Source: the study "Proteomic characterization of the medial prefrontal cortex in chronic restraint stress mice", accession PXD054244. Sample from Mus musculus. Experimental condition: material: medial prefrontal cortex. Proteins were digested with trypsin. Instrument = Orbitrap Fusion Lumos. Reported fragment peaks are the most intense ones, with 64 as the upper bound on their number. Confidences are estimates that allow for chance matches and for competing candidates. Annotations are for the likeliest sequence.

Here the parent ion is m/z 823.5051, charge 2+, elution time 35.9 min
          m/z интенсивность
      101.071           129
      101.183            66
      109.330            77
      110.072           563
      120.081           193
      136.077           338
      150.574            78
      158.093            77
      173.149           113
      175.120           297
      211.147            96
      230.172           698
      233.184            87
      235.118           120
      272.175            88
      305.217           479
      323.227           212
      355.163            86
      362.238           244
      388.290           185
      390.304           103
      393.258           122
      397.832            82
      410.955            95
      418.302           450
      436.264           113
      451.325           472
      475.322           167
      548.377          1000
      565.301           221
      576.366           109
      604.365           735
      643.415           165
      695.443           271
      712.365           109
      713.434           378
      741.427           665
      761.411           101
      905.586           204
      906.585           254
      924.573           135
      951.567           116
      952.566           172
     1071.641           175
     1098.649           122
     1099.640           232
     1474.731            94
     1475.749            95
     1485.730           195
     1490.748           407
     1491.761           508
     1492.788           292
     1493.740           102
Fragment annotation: 451.325 -> y1+ +K(+304.21); 548.377 -> y2+ +P; 695.443 -> y3+ +F; 905.586 -> y5+ +PL; 362.238 -> b1+ +(+304.21)-G; 475.322 -> b2+ +L; 604.365 -> b3+ +E; 741.427 -> b4+ +H; 951.567 -> b6+ +PL; 576.366 -> a3+; 713.434 -> a4+; 110.072 -> imm(H); 120.081 -> imm(F); 305.217 -> tag ion
Sequence: (+304.21)-GLEHPLFPK(+304.21) 99%
Formula: C66[13C]14H126N14[15N]4O18
Calculated mass: 1644.9849 Da
Precursor mass error: +6.6 ppm
Matched intensity: 44%
Precursor neutral mass: 1644.996 Da